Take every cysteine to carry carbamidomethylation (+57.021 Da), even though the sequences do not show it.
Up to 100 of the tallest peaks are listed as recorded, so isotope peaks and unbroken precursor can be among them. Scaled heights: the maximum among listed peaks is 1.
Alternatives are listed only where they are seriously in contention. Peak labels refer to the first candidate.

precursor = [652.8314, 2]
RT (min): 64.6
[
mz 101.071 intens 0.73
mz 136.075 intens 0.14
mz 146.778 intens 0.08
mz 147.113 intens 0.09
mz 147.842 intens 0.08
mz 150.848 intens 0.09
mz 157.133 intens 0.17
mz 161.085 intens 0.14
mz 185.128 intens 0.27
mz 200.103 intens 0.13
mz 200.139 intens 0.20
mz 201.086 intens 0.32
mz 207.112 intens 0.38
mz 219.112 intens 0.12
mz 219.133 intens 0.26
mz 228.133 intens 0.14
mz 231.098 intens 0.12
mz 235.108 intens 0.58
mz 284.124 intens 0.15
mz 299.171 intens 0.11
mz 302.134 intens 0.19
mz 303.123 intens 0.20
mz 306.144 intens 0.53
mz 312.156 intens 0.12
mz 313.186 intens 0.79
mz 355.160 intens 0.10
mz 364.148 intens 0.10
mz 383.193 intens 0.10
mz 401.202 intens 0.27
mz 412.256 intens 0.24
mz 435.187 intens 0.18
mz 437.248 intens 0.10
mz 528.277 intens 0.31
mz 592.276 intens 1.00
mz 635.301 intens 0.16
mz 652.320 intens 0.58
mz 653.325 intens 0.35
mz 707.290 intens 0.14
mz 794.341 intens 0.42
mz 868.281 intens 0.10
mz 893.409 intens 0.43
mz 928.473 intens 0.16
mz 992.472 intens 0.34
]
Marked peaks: y(5) 592.276 | b(3) 313.186 | imm. Q 101.071 | y(8) 893.409 | y(7) 794.341 | y(9) 992.472 | y(5)-CH4SO 528.277 | int. VVSD 401.202 | b(2) 185.128 | b(4) 412.256 | int. VSD 302.134 | a(2) 157.133 | y(9)-CH4SO 928.473 | int. VSD-H2O 284.124 | int. AQV 299.171 | y(1) 147.113
Sequence: LAQVVSDPSM[Oxidation]NK
Certainty: very high
Elemental formula: C54H93N15O20S
Precursor error: +3.1 ppm
Intensity explained: 51%
Protein: NADPH-protochlorophyllide oxidoreductase (PpPOR2, Q75WT5)
Location: 349-360
Organism: Physcomitrium patens

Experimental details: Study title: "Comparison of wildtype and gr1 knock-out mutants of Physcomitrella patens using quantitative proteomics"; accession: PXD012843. The origin of the sample is Physcomitrium patens. Conditions of this sample: material: protonema; treatment: low light; mixed genotypes: wild type background (plastid roGFP2 sensor line) and gr1 knockout. The digesting enzyme was trypsin. Instrument = Q Exactive; fragmentation = HCD.